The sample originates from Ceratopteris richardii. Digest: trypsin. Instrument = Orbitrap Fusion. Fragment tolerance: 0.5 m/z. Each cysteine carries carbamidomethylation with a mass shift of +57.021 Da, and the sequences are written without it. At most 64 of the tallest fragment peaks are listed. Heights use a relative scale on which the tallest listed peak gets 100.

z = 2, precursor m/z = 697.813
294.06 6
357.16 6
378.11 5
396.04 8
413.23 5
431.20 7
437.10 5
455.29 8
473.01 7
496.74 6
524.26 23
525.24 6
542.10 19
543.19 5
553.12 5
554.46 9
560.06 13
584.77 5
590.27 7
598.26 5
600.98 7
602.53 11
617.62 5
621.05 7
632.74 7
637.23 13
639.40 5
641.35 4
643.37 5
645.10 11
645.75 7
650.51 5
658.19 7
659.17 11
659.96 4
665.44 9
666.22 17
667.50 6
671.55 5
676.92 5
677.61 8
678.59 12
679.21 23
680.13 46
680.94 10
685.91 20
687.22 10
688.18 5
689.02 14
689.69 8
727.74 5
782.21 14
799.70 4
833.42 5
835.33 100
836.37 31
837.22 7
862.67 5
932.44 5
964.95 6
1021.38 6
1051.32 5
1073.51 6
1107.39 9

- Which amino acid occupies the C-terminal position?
  Arginine, symbol R.

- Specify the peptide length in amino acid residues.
  Peptide length = 13 residues.

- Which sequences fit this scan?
  ESASGQPTLSDM[Oxidation]R
Estimated probability: 99%

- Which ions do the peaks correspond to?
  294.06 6 unknown
357.16 6 b4-H2O
378.11 5 unknown
396.04 8 unknown
413.23 5 unknown
431.20 7 unknown
437.10 5 y3
455.29 8 unknown
473.01 7 unknown
496.74 6 unknown
524.26 23 y4
525.24 6 y4 iso1
542.10 19 b6-H2O
543.19 5 unknown
553.12 5 unknown
554.46 9 y10^2+
560.06 13 b6
584.77 5 unknown
590.27 7 unknown
598.26 5 unknown
600.98 7 unknown
602.53 11 unknown
617.62 5 unknown
621.05 7 unknown
632.74 7 unknown
637.23 13 y5
639.40 5 unknown
641.35 4 unknown
643.37 5 unknown
645.10 11 unknown
645.75 7 unknown
650.51 5 unknown
658.19 7 unknown
659.17 11 unknown
659.96 4 unknown
665.44 9 unknown
666.22 17 unknown
667.50 6 unknown
671.55 5 unknown
676.92 5 unknown
677.61 8 unknown
678.59 12 unknown
679.21 23 unknown
680.13 46 unknown
680.94 10 unknown
685.91 20 unknown
687.22 10 unknown
688.18 5 unknown
689.02 14 p-H2O^2+
689.69 8 unknown
727.74 5 unknown
782.21 14 unknown
799.70 4 unknown
833.42 5 unknown
835.33 100 y7
836.37 31 y7 iso1
837.22 7 unknown
862.67 5 unknown
932.44 5 unknown
964.95 6 unknown
1021.38 6 unknown
1051.32 5 unknown
1073.51 6 b11
1107.39 9 y10

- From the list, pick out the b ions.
  b6 and b11.